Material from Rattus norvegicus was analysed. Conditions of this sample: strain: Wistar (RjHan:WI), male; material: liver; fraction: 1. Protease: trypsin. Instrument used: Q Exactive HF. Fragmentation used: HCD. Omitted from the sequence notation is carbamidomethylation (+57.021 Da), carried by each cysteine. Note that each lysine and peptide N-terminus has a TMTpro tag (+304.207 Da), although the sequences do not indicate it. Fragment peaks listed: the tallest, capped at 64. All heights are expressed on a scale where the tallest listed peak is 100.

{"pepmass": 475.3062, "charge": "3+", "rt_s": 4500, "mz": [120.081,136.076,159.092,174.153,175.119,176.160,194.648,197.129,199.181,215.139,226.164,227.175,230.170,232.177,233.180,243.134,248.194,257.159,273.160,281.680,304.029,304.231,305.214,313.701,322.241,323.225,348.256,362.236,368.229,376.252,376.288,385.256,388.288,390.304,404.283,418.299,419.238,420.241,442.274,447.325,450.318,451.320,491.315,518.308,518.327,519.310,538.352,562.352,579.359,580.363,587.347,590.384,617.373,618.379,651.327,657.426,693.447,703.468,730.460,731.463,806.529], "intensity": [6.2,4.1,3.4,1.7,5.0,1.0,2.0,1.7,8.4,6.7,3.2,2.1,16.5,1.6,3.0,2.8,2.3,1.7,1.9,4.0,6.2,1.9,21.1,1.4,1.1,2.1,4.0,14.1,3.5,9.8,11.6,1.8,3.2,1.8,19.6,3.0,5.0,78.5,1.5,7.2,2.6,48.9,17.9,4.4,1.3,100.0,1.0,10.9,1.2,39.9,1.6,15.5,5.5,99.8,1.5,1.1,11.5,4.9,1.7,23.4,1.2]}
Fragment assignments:
451.32  y1 +K
226.16  y1^2
580.36  y2 +E
693.45  y3 +L
806.53  y4 +L
420.24  b1 +D
519.31  b2 +V
618.38  b3 +V
731.46  b4 +L
562.35  y2-H2O
281.68  y2-H2O^2
491.32  a2
590.38  a3
703.47  a4
199.18  LL-CO internal
215.14  LE-CO internal
227.18  LL internal
243.13  LE internal
305.21  intact tag
Putative peptide: DVVLLEK - almost certain, 98%
Mods: only the fixed ones; Chemical formula: C53[13C]14H116N10[15N]4O18; Share of listed intensity explained: 74%; Backbone bonds with an ion: 6 of 6; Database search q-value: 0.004; Protein: Dimethylglycine dehydrogenase, mitochondrial (Dmgdh, Q63342); Location: 68-74; Precursor neutral mass: 1422.897 Da